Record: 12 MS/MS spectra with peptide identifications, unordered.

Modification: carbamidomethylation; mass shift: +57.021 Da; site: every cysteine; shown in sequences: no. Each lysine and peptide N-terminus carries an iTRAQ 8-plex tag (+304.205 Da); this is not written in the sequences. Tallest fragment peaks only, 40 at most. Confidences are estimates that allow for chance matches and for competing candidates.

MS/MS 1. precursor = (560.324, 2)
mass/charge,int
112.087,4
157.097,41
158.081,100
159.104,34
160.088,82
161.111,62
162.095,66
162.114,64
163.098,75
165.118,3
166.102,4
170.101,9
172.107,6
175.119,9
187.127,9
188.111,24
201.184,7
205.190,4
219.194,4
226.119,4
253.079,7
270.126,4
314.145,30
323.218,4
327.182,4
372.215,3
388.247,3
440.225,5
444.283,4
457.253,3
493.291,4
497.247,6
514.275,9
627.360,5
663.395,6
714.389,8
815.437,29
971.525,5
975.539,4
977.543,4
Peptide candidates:
#1 TSLGPQGR, probable, 90%
Elemental formula: C40[13C]7H82N15[15N]O15 | Protein's organism: Phaeodactylum tricornutum
Marked peaks: 112.087 (imm R-NH3) | 175.119 (y(1)) | 440.225 (y(4)-NH3) | 457.253 (y(4)) | 493.291 (b(2)) | 497.247 (y(5)-NH3) | 514.275 (y(5)) | 627.360 (y(6)) | 663.395 (b(4)) | 714.389 (y(7))

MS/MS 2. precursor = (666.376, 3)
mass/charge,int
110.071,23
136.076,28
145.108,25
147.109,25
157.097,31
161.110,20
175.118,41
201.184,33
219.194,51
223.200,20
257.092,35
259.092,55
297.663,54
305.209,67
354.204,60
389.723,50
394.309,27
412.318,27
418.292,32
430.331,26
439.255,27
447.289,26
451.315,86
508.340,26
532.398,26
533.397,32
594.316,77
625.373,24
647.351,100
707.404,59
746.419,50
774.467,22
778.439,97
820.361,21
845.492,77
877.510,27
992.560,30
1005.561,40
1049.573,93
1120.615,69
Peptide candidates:
#1 AAM[+15.9949]LAVAGFVVPEFVR, secure, 99%
Elemental formula: C86[13C]7H149N22[15N]O23S | Protein's organism: Phaeodactylum tricornutum
Marked peaks: 175.118 (y(1)) | 447.289 (b(2)) | 594.316 (b(3)) | 647.351 (y(5)) | 707.404 (b(4)) | 746.419 (y(6)) | 778.439 (b(5)) | 845.492 (y(7)) | 877.510 (b(6)) | 992.560 (y(8)) | 1005.561 (b(8)) | 1049.573 (y(9)) | 1120.615 (y(10))

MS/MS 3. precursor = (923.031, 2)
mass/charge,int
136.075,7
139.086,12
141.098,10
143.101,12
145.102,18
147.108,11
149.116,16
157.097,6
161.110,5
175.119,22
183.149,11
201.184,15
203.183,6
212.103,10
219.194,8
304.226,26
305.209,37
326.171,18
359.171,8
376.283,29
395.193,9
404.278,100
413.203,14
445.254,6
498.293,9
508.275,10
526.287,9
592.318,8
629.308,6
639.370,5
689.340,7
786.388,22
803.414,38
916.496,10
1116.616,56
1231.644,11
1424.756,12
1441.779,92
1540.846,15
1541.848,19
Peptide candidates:
#1 VPLDSLLPNFGGGVR, secure, 99%
Elemental formula: C77[13C]7H137N22[15N]O23 | Protein's organism: Phaeodactylum tricornutum
Marked peaks: 157.097 (int(GV)) | 175.119 (y(1)) | 212.103 (int(PN)) | 326.171 (int(PLD)) | 359.171 (int(PNF)) | 376.283 (a(1)) | 404.278 (b(1)) | 413.203 (int(PLDS)) | 445.254 (y(5)) | 526.287 (int(PLDSL)) | 592.318 (y(6)) | 639.370 (int(PLDSLL)) | 689.340 (y(7)-NH3) | 786.388 (y(8)-NH3) | 803.414 (y(8)) | 916.496 (y(9)) | 1116.616 (y(11)) | 1231.644 (y(12)) | 1424.756 (y(14)-NH3) | 1441.779 (y(14))

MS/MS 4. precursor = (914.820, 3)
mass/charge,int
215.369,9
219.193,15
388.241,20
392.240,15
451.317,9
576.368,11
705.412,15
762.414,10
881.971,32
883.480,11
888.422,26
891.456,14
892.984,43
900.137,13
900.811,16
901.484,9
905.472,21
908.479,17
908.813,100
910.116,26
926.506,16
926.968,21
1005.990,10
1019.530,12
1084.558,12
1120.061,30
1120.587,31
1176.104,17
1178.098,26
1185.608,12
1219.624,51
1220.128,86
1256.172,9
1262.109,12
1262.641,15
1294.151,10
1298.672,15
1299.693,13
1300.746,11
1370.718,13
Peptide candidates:
#1 SLAEGEPVEFSIKEDDRGR, probable, 90%
Elemental formula: C104[13C]14H192N32[15N]2O40 | Protein's organism: Phaeodactylum tricornutum
Marked peaks: 388.241 (y(3)) | 392.240 (b(1)) | 576.368 (b(3)) | 705.412 (b(4)) | 891.456 (b(6)) | 908.813 (prec-H2O³⁺) | 926.506 (y(13)²⁺) | 1019.530 (y(15)²⁺) | 1120.587 (b(15)²⁺) | 1176.104 (y(18)²⁺) | 1178.098 (b(16)²⁺) | 1256.172 (b(17)²⁺)

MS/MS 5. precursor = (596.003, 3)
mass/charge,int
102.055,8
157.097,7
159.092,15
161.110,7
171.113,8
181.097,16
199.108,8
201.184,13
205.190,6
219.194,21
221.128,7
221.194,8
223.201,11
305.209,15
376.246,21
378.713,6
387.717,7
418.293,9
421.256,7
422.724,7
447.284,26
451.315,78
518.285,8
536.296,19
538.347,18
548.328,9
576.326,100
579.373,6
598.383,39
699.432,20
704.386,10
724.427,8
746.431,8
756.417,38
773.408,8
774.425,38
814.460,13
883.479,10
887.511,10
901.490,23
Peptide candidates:
#1 LQAEENAFQK, probable, 90%
Elemental formula: C65[13C]14H128N20[15N]2O24 | Protein's organism: Phaeodactylum tricornutum
Marked peaks: 102.055 (imm E) | 418.293 (b(1)) | 451.315 (y(1)) | 579.373 (y(2)) | 746.431 (b(4))

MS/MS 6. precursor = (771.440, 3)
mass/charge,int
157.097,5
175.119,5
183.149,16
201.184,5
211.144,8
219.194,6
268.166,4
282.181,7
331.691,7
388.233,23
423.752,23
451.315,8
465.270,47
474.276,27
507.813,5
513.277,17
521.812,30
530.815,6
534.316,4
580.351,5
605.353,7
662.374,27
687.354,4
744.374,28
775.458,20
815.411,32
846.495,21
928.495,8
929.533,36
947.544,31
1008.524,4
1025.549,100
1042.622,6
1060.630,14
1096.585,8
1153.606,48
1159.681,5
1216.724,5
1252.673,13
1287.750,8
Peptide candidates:
#1 GTAAGLATLVGAPIAGAQQGGAR, secure, 99%
Elemental formula: C92[13C]7H170N31[15N]O31 | Protein's organism: Phaeodactylum tricornutum
Marked peaks: 157.097 (int(VG)) | 175.119 (y(1)) | 183.149 (int(PI-CO)) | 211.144 (int(PI)) | 282.181 (int(API)) | 513.277 (y(11)²⁺) | 534.316 (b(3)) | 605.353 (b(4)) | 662.374 (b(5)) | 687.354 (y(7)) | 744.374 (y(8)) | 775.458 (b(6)) | 815.411 (y(9)) | 846.495 (b(7)) | 928.495 (y(10)) | 929.533 (b(8)-H2O) | 947.544 (b(8)) | 1008.524 (y(11)-NH3) | 1025.549 (y(11)) | 1042.622 (b(9)-H2O) | 1060.630 (b(9)) | 1096.585 (y(12)) | 1153.606 (y(13)) | 1216.724 (b(11)) | 1252.673 (y(14)) | 1287.750 (b(12))

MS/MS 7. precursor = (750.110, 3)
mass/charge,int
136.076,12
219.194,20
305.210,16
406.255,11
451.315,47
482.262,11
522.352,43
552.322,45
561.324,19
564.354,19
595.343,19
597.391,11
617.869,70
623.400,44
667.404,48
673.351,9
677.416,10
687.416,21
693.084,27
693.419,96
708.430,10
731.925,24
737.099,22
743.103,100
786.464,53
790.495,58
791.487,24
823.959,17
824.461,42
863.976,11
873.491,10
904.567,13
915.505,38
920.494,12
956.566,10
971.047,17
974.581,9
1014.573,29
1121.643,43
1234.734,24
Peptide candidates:
#1 VSSVLPSFIVEYTAK, secure, 99%
Elemental formula: C91[13C]14H170N22[15N]2O29 | Protein's organism: Phaeodactylum tricornutum
Marked peaks: 136.076 (imm Y) | 305.210 (cleaved tag) | 451.315 (y(1)) | 522.352 (y(2)) | 623.400 (y(3)) | 673.351 (int(PSFIVE)) | 677.416 (b(4)) | 786.464 (y(4)) | 790.495 (b(5)) | 915.505 (y(5)) | 956.566 (b(7)-H2O) | 974.581 (b(7)) | 1014.573 (y(6)) | 1121.643 (b(8)) | 1234.734 (b(9))

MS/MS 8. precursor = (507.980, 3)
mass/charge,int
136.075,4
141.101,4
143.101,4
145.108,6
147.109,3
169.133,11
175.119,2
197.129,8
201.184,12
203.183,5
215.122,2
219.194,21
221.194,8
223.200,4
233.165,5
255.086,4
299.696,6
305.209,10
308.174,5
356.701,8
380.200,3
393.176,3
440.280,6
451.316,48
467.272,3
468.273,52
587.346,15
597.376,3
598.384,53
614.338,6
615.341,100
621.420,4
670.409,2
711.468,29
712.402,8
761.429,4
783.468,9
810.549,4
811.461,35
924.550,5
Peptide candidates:
#1 YFPVIFK, secure, 99%
Elemental formula: C63[13C]14H116N14[15N]2O15 | Protein's organism: Phaeodactylum tricornutum
Marked peaks: 136.075 (imm Y) | 169.133 (int(PV-CO)) | 197.129 (int(PV)) | 299.696 (y(2)²⁺) | 305.209 (cleaved tag) | 440.280 (a(1)) | 451.316 (y(1)) | 468.273 (b(1)) | 587.346 (a(2)) | 598.384 (y(2)) | 615.341 (b(2)) | 711.468 (y(3)) | 712.402 (b(3)) | 783.468 (a(4)) | 811.461 (b(4)) | 924.550 (b(5))

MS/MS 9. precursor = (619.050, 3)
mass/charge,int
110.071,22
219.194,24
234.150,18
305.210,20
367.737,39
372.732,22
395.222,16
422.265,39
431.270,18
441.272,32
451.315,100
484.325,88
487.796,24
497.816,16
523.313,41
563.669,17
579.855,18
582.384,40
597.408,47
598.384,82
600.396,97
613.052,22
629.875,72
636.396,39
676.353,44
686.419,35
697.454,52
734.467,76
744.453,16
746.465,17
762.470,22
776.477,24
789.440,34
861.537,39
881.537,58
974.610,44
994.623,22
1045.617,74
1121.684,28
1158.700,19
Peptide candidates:
#1 TLAATVLFHIPLVR, probable, 90%
Elemental formula: C81[13C]7H147N22[15N]O20
Marked peaks: 110.071 (imm H) | 234.150 (y(4)-NH3²⁺) | 367.737 (y(6)²⁺) | 441.272 (y(7)²⁺) | 484.325 (y(4)) | 497.816 (y(8)²⁺) | 597.408 (y(5)) | 613.052 (prec-H2O³⁺) | 629.875 (b(9)²⁺) | 686.419 (b(10)²⁺) | 734.467 (y(6)) | 744.453 (b(5)-H2O) | 762.470 (b(5)) | 861.537 (b(6)) | 881.537 (y(7)) | 974.610 (b(7)) | 994.623 (y(8)) | 1121.684 (b(8))

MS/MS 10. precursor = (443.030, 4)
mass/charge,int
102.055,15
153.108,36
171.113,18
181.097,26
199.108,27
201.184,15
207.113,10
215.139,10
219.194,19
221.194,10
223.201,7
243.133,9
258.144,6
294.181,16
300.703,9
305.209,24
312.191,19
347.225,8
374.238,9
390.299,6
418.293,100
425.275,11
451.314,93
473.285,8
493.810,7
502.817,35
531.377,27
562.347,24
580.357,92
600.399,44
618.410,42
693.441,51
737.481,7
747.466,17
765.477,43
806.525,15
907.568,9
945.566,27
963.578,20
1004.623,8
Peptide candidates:
#1 LLSFPTILEK, secure, 99%
Elemental formula: C70[13C]14H141N17[15N]2O21 | Protein's organism: Phaeodactylum tricornutum
Marked peaks: 102.055 (imm E) | 171.113 (int(PT-CO)) | 181.097 (int(PT-H2O)) | 199.108 (int(PT)) | 215.139 (int(TI)) | 243.133 (int(LE)) | 294.181 (int(PTI-H2O)) | 305.209 (cleaved tag) | 312.191 (int(PTI)) | 347.225 (y(3)²⁺) | 390.299 (a(1)) | 418.293 (b(1)) | 425.275 (int(PTIL)) | 451.314 (y(1)) | 493.810 (y(6)-H2O²⁺) | 502.817 (y(6)²⁺) | 531.377 (b(2)) | 562.347 (y(2)-H2O) | 580.357 (y(2)) | 600.399 (b(3)-H2O) | 618.410 (b(3)) | 693.441 (y(3)) | 737.481 (a(4)) | 747.466 (b(4)-H2O) | 765.477 (b(4)) | 806.525 (y(4)) | 907.568 (y(5)) | 945.566 (b(6)-H2O) | 963.578 (b(6)) | 1004.623 (y(6))

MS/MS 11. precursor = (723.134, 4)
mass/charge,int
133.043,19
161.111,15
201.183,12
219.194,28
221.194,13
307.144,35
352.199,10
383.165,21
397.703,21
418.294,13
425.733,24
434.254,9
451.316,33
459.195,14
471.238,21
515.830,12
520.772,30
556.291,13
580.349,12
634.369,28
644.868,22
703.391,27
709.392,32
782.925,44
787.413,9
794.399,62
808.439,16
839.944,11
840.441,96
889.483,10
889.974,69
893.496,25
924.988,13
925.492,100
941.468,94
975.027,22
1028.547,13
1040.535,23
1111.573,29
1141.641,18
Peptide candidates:
#1 ESLCFVAVDFEEEM[+15.9949]KK, secure, 99%
Elemental formula: C107[13C]21H205N28[15N]3O39S2
Marked peaks: 133.043 (imm C(cam)) | 434.254 (b(1)) | 451.316 (y(1)) | 515.830 (y(3)²⁺) | 580.349 (y(4)²⁺) | 634.369 (b(3)) | 644.868 (y(5)²⁺) | 709.392 (y(6)²⁺) | 782.925 (y(7)²⁺) | 794.399 (b(4)) | 808.439 (y(8)-CH4SO²⁺) | 840.441 (y(8)²⁺) | 889.974 (y(9)²⁺) | 893.496 (y(10)-CH4SO²⁺) | 925.492 (y(10)²⁺) | 941.468 (b(5)) | 975.027 (y(11)²⁺) | 1040.535 (b(6)) | 1111.573 (b(7))

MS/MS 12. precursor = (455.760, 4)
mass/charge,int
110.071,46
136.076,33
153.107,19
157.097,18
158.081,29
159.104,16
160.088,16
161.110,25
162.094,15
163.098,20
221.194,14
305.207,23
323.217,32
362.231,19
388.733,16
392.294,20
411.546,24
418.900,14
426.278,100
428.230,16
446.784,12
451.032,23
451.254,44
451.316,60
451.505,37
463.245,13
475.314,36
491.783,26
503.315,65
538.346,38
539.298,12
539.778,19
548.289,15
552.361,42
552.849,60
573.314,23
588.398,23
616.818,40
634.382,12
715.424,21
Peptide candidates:
#1 GIIHQEYHSK, secure, 99%
Elemental formula: C68[13C]14H130N22[15N]2O22 | Protein's organism: Phaeodactylum tricornutum
Marked peaks: 110.071 (imm H) | 136.076 (imm Y) | 362.231 (b(1)) | 411.546 (y(7)³⁺) | 428.230 (b(8)³⁺) | 451.254 (prec-H2O⁴⁺) | 451.316 (y(1)) | 451.505 (prec-NH3⁴⁺) | 475.314 (b(2)) | 491.783 (b(6)²⁺) | 538.346 (y(2)) | 539.778 (y(6)-NH3²⁺) | 548.289 (y(6)²⁺) | 573.314 (b(7)²⁺) | 588.398 (b(3)) | 616.818 (y(7)²⁺)

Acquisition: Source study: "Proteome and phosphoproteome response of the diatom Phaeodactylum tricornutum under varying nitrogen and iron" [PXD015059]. Sampled organism(s): Phaeodactylum tricornutum. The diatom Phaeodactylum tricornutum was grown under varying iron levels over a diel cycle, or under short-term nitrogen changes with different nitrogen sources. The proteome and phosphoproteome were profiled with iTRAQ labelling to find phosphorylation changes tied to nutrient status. Proteins were cut into peptides with trypsin. MS/MS acquired on LTQ Orbitrap Velos.